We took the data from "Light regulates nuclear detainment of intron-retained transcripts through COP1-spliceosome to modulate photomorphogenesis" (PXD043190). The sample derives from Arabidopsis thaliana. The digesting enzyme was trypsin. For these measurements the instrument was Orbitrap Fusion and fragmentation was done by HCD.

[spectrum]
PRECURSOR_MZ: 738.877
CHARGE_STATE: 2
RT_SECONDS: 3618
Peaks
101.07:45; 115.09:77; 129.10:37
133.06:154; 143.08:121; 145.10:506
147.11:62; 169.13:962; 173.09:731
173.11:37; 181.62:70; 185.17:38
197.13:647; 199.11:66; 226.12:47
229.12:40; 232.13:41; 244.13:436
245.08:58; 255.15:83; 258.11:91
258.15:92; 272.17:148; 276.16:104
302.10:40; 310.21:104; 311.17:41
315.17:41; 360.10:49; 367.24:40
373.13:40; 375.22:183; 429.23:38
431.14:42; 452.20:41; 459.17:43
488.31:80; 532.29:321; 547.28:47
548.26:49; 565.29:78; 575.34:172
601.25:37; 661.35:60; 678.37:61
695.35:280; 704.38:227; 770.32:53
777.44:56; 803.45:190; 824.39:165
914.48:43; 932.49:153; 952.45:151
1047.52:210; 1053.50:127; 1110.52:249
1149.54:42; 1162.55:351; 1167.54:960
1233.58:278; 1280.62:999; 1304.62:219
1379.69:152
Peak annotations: 272.17 [y2], 532.29 [y4], 695.35 [y5], 824.39 [y6], 952.45 [y7], 1053.50 [y8], 1110.52 [y9], 1167.54 [y10], 1280.62 [y11], 1379.69 [y12], 197.13 [b2], 310.21 [b3], 367.24 [b4], 255.15 [y2-NH3], 1149.54 [y10-H2O], 169.13 [a2], 258.11 [int QE], 101.07 [immonium Q]
Candidates:
  PVLGGTQEYPYPR | confident
Explained intensity: 50%; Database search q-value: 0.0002; Measured neutral mass: 1475.739 Da; Order not shown by the fragments: P10-Y11, P12-R13